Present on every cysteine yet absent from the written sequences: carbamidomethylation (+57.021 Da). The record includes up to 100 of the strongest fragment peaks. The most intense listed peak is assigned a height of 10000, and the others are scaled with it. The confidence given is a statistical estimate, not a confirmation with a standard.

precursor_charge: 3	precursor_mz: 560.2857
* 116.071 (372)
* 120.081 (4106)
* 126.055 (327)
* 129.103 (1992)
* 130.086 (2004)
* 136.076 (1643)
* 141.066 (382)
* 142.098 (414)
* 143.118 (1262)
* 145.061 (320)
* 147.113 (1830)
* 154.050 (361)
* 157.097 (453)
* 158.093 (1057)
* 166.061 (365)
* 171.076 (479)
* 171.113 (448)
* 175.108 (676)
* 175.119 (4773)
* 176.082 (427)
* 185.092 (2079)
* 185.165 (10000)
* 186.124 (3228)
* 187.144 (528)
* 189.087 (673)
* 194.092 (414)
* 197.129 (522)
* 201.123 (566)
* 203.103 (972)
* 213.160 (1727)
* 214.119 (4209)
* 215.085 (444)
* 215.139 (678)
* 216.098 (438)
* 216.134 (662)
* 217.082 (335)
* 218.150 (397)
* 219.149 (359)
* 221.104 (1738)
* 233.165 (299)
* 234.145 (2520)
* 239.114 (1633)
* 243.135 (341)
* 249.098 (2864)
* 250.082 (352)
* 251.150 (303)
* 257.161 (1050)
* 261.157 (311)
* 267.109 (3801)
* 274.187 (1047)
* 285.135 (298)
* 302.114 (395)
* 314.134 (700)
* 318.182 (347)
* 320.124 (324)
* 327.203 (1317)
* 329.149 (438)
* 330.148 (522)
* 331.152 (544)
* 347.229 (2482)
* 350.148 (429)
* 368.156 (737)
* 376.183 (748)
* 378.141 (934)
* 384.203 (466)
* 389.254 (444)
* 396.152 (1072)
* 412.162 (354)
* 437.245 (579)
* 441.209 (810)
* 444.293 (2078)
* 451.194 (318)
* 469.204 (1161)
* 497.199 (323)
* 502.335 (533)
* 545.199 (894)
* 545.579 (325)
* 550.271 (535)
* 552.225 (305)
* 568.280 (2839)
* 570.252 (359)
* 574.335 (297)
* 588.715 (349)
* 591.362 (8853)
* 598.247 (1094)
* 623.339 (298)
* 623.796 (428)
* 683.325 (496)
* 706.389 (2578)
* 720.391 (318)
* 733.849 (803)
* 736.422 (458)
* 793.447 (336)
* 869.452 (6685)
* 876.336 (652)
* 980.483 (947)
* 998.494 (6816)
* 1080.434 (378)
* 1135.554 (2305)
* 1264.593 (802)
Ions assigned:
175.119,y1+ +R
274.187,y2+ +V
444.293,y4+ +GI
591.362,y5+ +F
706.389,y6+ +D
869.452,y7+ +Y
998.494,y8+ +E
1135.554,y9+ +H
568.280,y9++
1264.593,y10+ +E
683.325,y11++ +T
733.849,y12++ +T
213.160,b2+ +VI
158.093,y1-NH3+
257.161,y2-NH3+
574.335,y5-NH3+
980.483,y8-H2O+
623.796,y10-H2O++
185.165,a2+
143.118,internal-GI-CO
171.113,internal-GI
175.108,internal-TT-CO
185.092,internal-TT-H2O
187.144,internal-IT-CO
197.129,internal-IT-H2O
203.103,internal-TT
215.139,internal-IT
239.114,internal-EH-CO
249.098,internal-EH-H2O
267.109,internal-EH
318.182,internal-FGI
320.124,internal-DFG
350.148,internal-TEH-H2O
368.156,internal-TEH
378.141,internal-EHE-H2O
396.152,internal-EHE
469.204,internal-TTEH
497.199,internal-TEHE
545.199,internal-HEYD
120.081,immonium F
136.076,immonium Y
Possible peptides:
#1 VITTEHEYDFGIVR 0.99
Molecular formula: C76H115N19O24; Monoisotopic mass: 1677.8362 Da; Precursor mass error: -0.6 ppm; Bond coverage: 11 of 13; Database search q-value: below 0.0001; Measured neutral mass: 1677.835 Da; Order not shown by the fragments: V1-I2, G11-I12

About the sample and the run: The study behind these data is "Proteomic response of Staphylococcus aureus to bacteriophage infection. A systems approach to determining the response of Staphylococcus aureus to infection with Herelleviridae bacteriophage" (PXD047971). Sample species: Staphylococcus aureus. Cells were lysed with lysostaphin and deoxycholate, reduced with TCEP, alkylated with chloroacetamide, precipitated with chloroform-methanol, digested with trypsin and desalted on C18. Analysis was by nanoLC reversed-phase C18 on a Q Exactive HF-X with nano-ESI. Experimental condition: strain: SA191REV (sequence type 239); material: cells; medium: LB. The proteins had been digested by trypsin.